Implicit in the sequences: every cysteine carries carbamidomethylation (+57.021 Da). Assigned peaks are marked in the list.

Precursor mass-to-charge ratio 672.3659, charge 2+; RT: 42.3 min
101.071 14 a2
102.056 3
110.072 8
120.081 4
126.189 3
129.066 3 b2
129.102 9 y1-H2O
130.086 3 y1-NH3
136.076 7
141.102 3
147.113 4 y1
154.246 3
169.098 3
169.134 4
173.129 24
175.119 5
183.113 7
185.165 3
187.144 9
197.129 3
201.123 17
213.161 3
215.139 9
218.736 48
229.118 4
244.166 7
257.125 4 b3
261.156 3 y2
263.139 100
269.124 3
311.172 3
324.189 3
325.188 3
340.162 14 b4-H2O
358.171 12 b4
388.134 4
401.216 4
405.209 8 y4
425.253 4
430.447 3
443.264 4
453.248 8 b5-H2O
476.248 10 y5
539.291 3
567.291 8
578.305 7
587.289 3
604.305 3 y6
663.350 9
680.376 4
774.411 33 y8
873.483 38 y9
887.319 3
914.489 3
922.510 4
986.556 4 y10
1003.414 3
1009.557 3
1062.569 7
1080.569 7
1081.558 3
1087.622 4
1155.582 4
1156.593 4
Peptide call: AGQTIVGLQAGSNK (almost certain, 99%)
Molecular formula: C56H98N18O20
Theoretical neutral mass: 1342.7205 Da
Explained intensity: 31%
Cleavages seen: 10 of 13
Source protein: Muscle-specific protein 20 (Mp20, P14318)
Location: 152-165

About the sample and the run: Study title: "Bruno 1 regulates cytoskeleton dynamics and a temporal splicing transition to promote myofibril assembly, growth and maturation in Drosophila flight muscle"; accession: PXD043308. The sample derives from Drosophila melanogaster. The sample: material: flight muscle. The protein sample was treated with trypsin for digestion. Fragmentation by HCD; spectra measured on Q Exactive HF.